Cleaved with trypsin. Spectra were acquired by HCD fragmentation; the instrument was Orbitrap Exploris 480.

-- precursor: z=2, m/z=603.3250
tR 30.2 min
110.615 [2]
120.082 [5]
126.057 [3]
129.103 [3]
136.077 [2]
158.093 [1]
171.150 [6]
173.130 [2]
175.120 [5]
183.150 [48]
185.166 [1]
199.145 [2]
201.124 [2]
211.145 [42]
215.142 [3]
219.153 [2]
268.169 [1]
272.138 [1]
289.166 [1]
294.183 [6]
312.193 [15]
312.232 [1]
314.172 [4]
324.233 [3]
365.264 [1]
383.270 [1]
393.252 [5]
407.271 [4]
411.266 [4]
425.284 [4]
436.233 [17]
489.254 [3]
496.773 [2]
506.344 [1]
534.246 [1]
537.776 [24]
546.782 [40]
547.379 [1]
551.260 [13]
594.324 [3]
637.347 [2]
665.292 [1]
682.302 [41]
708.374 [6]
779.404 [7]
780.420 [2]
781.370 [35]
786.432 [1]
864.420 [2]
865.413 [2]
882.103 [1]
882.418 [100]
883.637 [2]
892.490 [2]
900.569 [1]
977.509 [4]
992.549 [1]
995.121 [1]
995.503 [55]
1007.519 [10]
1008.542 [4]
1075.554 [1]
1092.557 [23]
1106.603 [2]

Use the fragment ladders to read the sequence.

The precursor has m/z 603.3250 and charge 2+, which gives a neutral mass of 1204.635 Da.

The y series is read from the C-terminus and starts from water plus a proton (19.018):
y1 175.120: +156.102 = R
y2 289.166: +114.046 = N
y3 436.233: +147.067 = F
y4 551.260: +115.027 = D
y5 682.302: +131.042 = M
y6 781.370: +99.068 = V
y7 882.418: +101.048 = T
y8 995.503: +113.085 = L/I
y9 1092.557: +97.054 = P
Going from the last y ion to the whole peptide (MH+): 113.09 = L/I

Starting from a proton (1.007), the b series reads from the N-terminus:
b2 211.145: +210.138 = possibly L/I + P
b3 324.233: +113.088 = L/I

The matching peptide is IPLTVMDFNR; 1204.627 Da is its calculated mass. The masses do not tell L from I, so that choice is not read from the ladders.

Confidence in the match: 0.99
Peak identities:
* 120.082 = immonium F
* 158.093 = y1-NH3
* 173.130 = int. TV-CO
* 175.120 = y1
* 183.150 = a2
* 201.124 = int. TV
* 211.145 = b2
* 215.142 = int. LT
* 272.138 = y2-NH3
* 289.166 = y2
* 294.183 = int. PLT-H2O
* 312.193 = int. PLT
* 324.233 = b3
* 407.271 = b4-H2O
* 436.233 = y3
* 489.254 = y8-H2O²⁺
* 537.776 = y9-H2O²⁺
* 546.782 = y9²⁺
* 551.260 = y4
* 594.324 = precursor-H2O²⁺
* 682.302 = y5
* 781.370 = y6
* 882.418 = y7
* 995.503 = y8
* 1092.557 = y9
Apparently also in the isolation window: VVDLAAYVAER (2+), giving b2 199.145, b3 314.172, y6 708.374, y7 779.404, y8 892.490, y9 1007.519